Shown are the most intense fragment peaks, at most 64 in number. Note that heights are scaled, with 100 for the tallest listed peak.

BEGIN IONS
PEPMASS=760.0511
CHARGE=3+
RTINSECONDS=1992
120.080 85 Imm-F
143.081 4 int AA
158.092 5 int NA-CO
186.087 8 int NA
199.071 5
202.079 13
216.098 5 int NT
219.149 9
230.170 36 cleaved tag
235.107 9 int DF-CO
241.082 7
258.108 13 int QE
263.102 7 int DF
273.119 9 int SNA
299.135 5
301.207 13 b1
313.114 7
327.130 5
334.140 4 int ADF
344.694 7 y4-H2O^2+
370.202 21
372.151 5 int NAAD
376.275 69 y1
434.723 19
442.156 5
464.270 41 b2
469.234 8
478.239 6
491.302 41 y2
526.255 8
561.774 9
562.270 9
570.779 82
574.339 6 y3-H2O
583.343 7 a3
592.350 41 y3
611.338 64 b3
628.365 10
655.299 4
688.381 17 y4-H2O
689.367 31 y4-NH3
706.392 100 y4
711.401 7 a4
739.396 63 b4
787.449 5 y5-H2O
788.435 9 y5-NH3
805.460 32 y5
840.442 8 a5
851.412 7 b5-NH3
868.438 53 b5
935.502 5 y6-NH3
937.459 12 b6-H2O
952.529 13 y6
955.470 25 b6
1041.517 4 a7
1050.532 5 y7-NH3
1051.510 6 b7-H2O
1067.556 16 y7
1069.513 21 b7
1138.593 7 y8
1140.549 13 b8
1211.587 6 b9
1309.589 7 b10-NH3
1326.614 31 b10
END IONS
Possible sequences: {"(tmt)-AYFQESNAADFVNTDK(tmt)": "99%"}
Modified residues: a TMT 6/10/11-plex tag on the N-terminus and a TMT 6/10/11-plex tag on K16; Chemical formula: C96[13C]8H154N22[15N]2O33; Precursor mass error: -0.2 ppm; Explained intensity: 81%; Cleavages seen: 15 of 15; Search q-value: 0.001; Observed mass: 2277.131 Da; Order not shown by the fragments: none

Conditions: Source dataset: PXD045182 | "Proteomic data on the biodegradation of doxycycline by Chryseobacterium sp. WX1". The biological source of the sample is Chryseobacterium sp. P567. Conditions of this sample: strain: WX1; material: cells; time: 24 h; medium: doxycycline degradation medium. Proteins were proteolysed with trypsin. The instrument was Orbitrap Exploris 480, and the fragmentation method was HCD.